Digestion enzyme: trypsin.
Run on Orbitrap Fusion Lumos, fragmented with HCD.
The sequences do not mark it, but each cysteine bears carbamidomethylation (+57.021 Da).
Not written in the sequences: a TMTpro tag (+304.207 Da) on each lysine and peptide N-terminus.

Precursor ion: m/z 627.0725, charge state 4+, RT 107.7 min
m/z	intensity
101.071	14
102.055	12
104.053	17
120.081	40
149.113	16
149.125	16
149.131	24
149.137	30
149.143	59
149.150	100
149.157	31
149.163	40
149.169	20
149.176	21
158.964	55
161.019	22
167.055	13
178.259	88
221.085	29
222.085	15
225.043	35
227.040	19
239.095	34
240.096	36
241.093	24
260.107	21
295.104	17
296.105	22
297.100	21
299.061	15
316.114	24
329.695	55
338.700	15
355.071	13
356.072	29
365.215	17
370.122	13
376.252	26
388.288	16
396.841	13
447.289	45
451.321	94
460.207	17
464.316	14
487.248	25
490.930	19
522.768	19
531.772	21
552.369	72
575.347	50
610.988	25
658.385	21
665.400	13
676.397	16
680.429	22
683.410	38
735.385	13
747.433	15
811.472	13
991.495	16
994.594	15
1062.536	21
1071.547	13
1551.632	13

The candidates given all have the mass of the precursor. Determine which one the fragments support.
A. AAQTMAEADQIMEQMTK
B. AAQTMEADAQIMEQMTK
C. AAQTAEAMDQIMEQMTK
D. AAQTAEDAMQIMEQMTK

Option D: AAQTAEDAMQIMEQMTK. Matched b and y ions stand at 9 for A, 9 for B, 10 for C and 12 for D.

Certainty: confident, 99%
Annotated peaks:
| m/z | ion |
|---|---|
| 451.321 | y1 |
| 552.369 | y2 |
| 683.410 | y3 |
| 811.472 | y4 |
| 1071.547 | y6 |
| 376.252 | b1 |
| 447.289 | b2 |
| 575.347 | b3 |
| 676.397 | b4 |
| 747.433 | b5 |
| 991.495 | b7 |
| 1062.536 | b8 |
| 665.400 | y3-H2O |
| 658.385 | b4-H2O |
| 316.114 | internal AED |
| 101.071 | immonium Q |
| 102.055 | immonium E |
| 104.053 | immonium M |